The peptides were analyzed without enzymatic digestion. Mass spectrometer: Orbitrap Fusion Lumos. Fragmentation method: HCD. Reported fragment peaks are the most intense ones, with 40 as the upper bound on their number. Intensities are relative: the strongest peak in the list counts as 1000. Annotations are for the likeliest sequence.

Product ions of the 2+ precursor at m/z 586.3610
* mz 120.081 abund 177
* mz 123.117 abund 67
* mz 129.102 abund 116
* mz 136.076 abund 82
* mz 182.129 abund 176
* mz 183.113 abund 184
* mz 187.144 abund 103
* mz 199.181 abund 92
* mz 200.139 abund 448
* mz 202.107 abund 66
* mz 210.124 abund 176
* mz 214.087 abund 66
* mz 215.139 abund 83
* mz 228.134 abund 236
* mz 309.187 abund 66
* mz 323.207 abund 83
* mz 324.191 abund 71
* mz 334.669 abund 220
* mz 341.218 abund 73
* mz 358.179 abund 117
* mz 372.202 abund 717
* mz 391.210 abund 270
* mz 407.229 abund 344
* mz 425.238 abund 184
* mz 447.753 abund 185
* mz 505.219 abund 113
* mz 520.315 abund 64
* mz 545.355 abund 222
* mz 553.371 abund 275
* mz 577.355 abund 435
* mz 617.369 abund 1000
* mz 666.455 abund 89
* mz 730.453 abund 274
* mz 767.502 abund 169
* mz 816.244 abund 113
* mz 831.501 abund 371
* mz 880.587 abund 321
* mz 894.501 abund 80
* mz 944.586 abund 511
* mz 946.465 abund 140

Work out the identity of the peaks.
y3 407.229, y4 520.315, y5 617.369, y5^2+ 309.187, y6 730.453, y7 831.501, y8 944.586, b2 228.134, b3 341.218, y1-18 129.102, y5-64 553.371, y6-64 666.455, y7-64 767.502, y8-64 880.587, b2-18 210.124, b3-18 323.207, b3-17 324.191, b4-17 425.238, a2 200.139, precursor-18^2+ 577.355, int(LT-28) 187.144, int(LT) 215.139, int(PLM[Oxidation]) 358.179

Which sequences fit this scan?
- QVLTLPLM[Oxidation]LK - confident, 99%